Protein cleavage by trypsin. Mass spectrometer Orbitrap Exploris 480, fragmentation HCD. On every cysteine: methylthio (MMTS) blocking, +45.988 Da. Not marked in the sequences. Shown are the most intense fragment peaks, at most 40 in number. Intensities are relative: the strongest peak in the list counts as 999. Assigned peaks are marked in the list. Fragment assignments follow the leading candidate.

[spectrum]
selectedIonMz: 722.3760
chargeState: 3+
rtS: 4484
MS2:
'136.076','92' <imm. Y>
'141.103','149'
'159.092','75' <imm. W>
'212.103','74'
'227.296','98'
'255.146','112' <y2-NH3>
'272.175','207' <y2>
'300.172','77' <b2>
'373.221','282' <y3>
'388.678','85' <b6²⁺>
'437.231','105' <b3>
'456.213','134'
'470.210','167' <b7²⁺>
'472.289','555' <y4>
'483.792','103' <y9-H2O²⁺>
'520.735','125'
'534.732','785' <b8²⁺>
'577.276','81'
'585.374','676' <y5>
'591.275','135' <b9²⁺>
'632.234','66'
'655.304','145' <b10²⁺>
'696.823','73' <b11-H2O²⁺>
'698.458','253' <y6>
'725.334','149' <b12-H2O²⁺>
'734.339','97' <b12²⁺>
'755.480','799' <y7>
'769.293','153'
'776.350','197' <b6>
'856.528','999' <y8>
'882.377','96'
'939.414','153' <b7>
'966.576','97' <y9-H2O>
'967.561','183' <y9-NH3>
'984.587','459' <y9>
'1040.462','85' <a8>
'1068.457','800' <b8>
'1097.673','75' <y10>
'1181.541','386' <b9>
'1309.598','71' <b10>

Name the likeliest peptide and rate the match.
- LWHSHDYEIQTGLLVTPR, probability 99%

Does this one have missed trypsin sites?
Missed sites: 0.

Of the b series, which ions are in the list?
b2, b3, b6, b7, b8, b9, b10 and b12.

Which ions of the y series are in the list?
y2, y3, y4, y5, y6, y7, y8, y9 and y10.